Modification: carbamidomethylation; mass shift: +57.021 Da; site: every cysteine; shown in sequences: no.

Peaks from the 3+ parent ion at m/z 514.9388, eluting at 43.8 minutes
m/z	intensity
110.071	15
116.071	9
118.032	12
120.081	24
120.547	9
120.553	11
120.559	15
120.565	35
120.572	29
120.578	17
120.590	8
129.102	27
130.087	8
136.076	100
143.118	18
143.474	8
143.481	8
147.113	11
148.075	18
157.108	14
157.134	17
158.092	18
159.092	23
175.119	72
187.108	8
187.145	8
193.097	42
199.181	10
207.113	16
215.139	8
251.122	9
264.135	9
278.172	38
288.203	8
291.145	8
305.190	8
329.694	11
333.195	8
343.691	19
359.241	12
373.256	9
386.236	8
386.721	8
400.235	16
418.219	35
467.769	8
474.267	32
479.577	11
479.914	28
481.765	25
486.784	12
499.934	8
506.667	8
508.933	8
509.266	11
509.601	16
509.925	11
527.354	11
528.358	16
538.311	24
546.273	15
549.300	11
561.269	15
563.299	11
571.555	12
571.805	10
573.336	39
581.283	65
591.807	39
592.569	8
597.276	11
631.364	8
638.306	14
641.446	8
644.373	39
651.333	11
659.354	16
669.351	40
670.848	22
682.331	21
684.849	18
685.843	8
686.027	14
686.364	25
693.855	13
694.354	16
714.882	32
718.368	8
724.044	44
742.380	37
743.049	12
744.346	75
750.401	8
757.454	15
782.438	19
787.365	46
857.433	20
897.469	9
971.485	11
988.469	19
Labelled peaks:
- 136.076: imm. Y
- 744.346: y5
- 175.119: y1
- 581.283: y4
- 669.351: b5-NH3
- 591.807: b9++
- 278.172: b4++
- 418.219: y3
- 481.765: b7++
- 538.311: b4-NH3
- 159.092: imm. W
- 857.433: y6
- 782.438: b6-NH3
- 988.469: y7
- 343.691: b5++
- 684.849: b10++
- 158.092: y1-NH3
- 400.235: b6++
- 509.601: prec-NH3+++ M+1
- 694.354: y10++ M+1
- 157.108: b2++
- 693.855: y10++
- 563.299: b8++
- 509.266: prec-NH3+++
- 291.145: y4++
- 508.933: prec-H2O+++
Call: RRLEMIYYGWR
How sure: very strong, 99%
Calculated monoisotopic mass: 1541.7925 Da | Mass error: +1.3 ppm | Share of listed intensity explained: 40% | Cleavages seen: 9 of 10 | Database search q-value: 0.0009 | Protein: Zinc finger protein sdc-3 (sdc-3, P34706) | Taxon: Caenorhabditis elegans | Measured neutral mass: 1541.795 Da | Residues the ladder does not order: L3-E4

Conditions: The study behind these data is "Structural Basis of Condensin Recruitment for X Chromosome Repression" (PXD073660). Species of origin: Caenorhabditis elegans. Experimental condition: treatment: BS3 cross-linking; dose: 0.5 mM BS3; extract: in-gel trypsin digest of cross-linked bands. Protein cleavage by trypsin. Tandem mass spectra were obtained on Orbitrap Ascend.